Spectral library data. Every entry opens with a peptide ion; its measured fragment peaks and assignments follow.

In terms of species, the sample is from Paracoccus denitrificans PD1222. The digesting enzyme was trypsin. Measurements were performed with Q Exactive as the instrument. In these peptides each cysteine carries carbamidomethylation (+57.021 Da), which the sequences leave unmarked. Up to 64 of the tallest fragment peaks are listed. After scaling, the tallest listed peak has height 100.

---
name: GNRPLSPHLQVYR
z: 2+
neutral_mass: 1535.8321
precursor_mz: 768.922
peak_list:
  112.088: 12  # imm(R-NH3)
  147.113: 9
  158.093: 10  # y1-NH3
  175.119: 60  # y1
  241.082: 8
  315.203: 29
  328.174: 92  # b3
  338.184: 10  # y2
  430.232: 8  # b8++
  550.802: 12  # b10++
  600.336: 12  # b11++
  625.343: 8  # b6
  674.875: 9  # y11-NH3++
  739.411: 8
  760.408: 34  # parent-NH3++
  912.503: 43  # y7
  1209.669: 100  # y10
  1362.734: 12  # b12
Conf.: confident, 99%

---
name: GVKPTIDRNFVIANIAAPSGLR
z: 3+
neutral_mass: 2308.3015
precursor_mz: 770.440
peak_list:
  171.113: 6  # int(GL)
  175.091: 3
  175.119: 13  # y1
  197.129: 9
  201.124: 6
  203.085: 7
  228.135: 7  # int(NI)
  242.151: 3  # b5++
  250.118: 3
  272.174: 3
  299.172: 6  # int(IAN)
  310.213: 3
  317.127: 8
  318.110: 14
  346.183: 6
  373.118: 7
  473.285: 6
  512.286: 6  # y5-NH3
  529.310: 26  # y5
  536.802: 6
  564.815: 6  # b10++
  600.347: 29  # y6
  614.350: 10  # b11++
  617.341: 3
  670.888: 7  # b12++
  671.272: 3
  671.386: 77  # y7
  685.884: 3
  686.383: 6
  688.373: 6
  689.380: 7
  706.410: 6  # b13++
  760.336: 10
  760.840: 11
  763.429: 10  # b14++
  784.471: 11  # y8
  799.959: 8  # y15++
  851.426: 4
  852.439: 8
  874.434: 10
  898.513: 21  # y9
  900.503: 6
  938.470: 11
  939.468: 17
  943.501: 7
  964.535: 3  # y18++
  965.049: 5
  969.551: 22  # y10
  1004.562: 11  # y19-NH3++
  1005.542: 3
  1013.069: 100  # y19++
  1034.467: 11
  1052.569: 5
  1056.582: 10
  1082.629: 12  # y11
  1108.577: 9
  1109.582: 20
  1110.569: 5
  1127.618: 6
  1227.682: 6  # b11
  1241.664: 6
  1263.594: 5
  1520.668: 3
  1525.851: 5  # b14
Conf.: confident, 99%

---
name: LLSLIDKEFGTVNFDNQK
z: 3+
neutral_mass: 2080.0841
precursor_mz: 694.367
peak_list:
  143.118: 5
  147.113: 5  # y1
  157.134: 6
  158.093: 4
  171.113: 4
  173.129: 15
  175.119: 22
  183.078: 4
  183.150: 3
  185.129: 11
  187.144: 4
  199.181: 62  # a2
  201.124: 17
  213.087: 5
  215.139: 12
  226.120: 4
  227.176: 27  # b2
  228.134: 4
  232.119: 5
  232.141: 100
  240.135: 4
  243.134: 12
  244.129: 6
  246.157: 11
  249.159: 6
  258.144: 10  # y2-NH3
  296.196: 5  # b3-H2O
  314.207: 11  # b3
  329.158: 5
  343.163: 3
  347.167: 5
  357.213: 4  # int(IDK)
  372.191: 5  # y3-NH3
  389.215: 6  # y3
  504.242: 9  # y4
  519.252: 4
  541.349: 20
  561.302: 11
  576.289: 4
  598.281: 4
  633.286: 3
  651.313: 18  # y5
  660.371: 4
  678.291: 5
  682.706: 4
  686.368: 5
  702.355: 4
  748.330: 4  # y6-NH3
  749.432: 5
  765.349: 23  # y6
  788.428: 11
  793.418: 4
  828.412: 4
  836.437: 4
  864.425: 4  # y7
  904.454: 6
  927.960: 12  # y16++
  965.465: 4  # y8
  974.507: 4
  975.517: 4  # y17-H2O++
  1022.492: 5  # y9
  1152.543: 6  # y10-NH3
  1169.563: 10  # y10
  1298.610: 5  # y11
Conf.: confident, 99%